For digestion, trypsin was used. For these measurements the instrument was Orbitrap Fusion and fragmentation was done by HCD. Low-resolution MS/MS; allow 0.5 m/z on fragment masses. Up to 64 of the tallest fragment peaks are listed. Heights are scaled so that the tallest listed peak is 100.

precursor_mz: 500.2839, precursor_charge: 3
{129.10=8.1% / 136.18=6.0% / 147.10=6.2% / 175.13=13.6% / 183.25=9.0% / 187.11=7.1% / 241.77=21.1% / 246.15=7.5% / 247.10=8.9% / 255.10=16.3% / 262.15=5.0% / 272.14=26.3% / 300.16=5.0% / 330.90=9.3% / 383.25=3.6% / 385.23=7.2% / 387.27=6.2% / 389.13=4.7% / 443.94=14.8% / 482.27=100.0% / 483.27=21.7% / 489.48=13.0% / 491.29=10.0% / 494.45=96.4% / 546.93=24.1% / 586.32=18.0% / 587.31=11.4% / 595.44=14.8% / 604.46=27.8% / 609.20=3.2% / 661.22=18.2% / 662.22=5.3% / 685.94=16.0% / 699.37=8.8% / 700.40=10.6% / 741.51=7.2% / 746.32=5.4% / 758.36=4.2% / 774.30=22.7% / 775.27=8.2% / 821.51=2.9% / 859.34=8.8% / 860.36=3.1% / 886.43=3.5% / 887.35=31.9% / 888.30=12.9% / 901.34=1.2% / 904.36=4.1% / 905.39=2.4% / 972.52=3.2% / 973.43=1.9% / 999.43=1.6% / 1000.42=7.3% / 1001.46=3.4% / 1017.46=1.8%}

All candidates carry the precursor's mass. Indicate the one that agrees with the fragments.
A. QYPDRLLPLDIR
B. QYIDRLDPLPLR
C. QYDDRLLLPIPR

C, sequence QYDDRLLLPIPR.

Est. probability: 0.99
Peaks accounted for:
m/z 136.18: immonium Y
m/z 175.13: y1
m/z 241.77: y4²⁺
m/z 255.10: y2-NH3
m/z 272.14: y2
m/z 385.23: y3
m/z 387.27: b6-H2O²⁺
m/z 389.13: b3-H2O
m/z 443.94: b7-H2O²⁺
m/z 482.27: y4
m/z 483.27: y4 isotope
m/z 489.48: y8²⁺
m/z 494.45: p-H2O³⁺
m/z 546.93: y9²⁺
m/z 595.44: y5
m/z 604.46: y10²⁺
m/z 661.22: b5-NH3
m/z 662.22: b5-NH3 isotope
m/z 685.94: y11²⁺
m/z 821.51: y7
m/z 886.43: b7-H2O
m/z 904.36: b7
m/z 905.39: b7 isotope
m/z 1017.46: b8